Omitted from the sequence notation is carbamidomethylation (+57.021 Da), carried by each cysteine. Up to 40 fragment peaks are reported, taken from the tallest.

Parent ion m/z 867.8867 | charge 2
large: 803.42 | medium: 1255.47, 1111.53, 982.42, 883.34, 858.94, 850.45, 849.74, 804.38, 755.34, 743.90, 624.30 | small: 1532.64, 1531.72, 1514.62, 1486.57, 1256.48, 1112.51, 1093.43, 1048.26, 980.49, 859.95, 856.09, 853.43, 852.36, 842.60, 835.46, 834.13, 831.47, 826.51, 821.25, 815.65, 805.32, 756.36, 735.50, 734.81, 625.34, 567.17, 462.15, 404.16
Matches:
#1 FTSGSGSEVQMGYAEGK (prob. 0.99)
Intensity explained: 43%; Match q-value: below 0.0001; Source protein: Propanediol dehydratase (pduC, A0AAC9QSZ4); Residues: 258-274; Taxon: Eubacterium limosum; Stretches of unproven order: F1-T2, S3-S5, G6-S7, M11-G12, A14-E15, G16-K17
Peak assignments: 404.16 y4 | 567.17 y5 | 755.34 y7 | 883.34 y8 | 982.42 y9 | 1111.53 y10 | 1255.47 y12 | 1486.57 y15 | 743.90 y15^2 | 852.36 b9 | 980.49 b10 | 1531.72 b15 | 734.81 y15-H2O^2 | 462.15 b5-H2O | 1514.62 b15-NH3 | 624.30 y6 or b7 | 858.94 precursor-H2O^2 | 756.36 y7 isotope | 1112.51 y10 isotope | 1256.48 y12 isotope | 1532.64 b15 isotope

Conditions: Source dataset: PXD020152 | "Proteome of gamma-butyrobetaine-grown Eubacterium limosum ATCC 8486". Species of origin: Eubacterium limosum. The sample: strain: ATCC 8486; genome: CP019962.1; material: cells; treatment: gamma-butyrobetaine as growth substrate; dose: 50 mM; medium: defined anaerobic low salt medium. Proteins were proteolysed with trypsin. Acquisition was done on Orbitrap Fusion. Low-resolution MS/MS; allow 0.5 m/z on fragment masses.